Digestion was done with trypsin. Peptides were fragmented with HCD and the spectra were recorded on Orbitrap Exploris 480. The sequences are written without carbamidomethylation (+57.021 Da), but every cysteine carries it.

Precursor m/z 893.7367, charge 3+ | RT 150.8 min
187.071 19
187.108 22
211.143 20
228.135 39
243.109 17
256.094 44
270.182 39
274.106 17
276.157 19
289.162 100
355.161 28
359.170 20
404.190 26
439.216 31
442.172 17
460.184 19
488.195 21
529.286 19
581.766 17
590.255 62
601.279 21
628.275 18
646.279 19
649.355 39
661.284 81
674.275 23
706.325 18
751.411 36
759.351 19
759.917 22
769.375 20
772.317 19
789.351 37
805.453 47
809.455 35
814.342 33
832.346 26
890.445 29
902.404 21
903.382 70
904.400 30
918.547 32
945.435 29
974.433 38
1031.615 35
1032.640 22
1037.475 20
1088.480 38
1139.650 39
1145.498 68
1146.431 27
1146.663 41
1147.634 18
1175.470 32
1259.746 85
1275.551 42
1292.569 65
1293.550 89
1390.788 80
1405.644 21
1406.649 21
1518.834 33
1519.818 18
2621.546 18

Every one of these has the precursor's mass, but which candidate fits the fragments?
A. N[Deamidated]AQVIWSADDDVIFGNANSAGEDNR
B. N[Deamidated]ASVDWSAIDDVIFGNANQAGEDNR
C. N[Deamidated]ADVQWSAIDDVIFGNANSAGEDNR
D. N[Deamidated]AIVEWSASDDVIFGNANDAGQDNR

N[Deamidated]ASVDWSAIDDVIFGNANQAGEDNR (B). How many b and y ions does each candidate match? 5 for A, 18 for B, 5 for C and 4 for D.

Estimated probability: 98%
Interpreted peaks: 187.071: b(2), 187.108: int SV, 243.109: int NQ, 256.094: b(3)-H2O, 274.106: b(3), 289.162: y(2), 355.161: b(4)-H2O, 404.190: y(3), 460.184: int DWSA, 488.195: b(5), 590.255: y(5), 646.279: a(6), 661.284: y(6), 674.275: b(6), 772.317: y(7)-NH3, 789.351: y(7), 814.342: b(8)-H2O, 832.346: b(8), 903.382: y(8), 945.435: b(9), 974.433: y(9), 1088.480: y(10), 1145.498: y(11), 1175.470: b(11), 1275.551: y(12)-NH3, 1292.569: y(12), 1405.644: y(13), 1406.649: y(13) 13C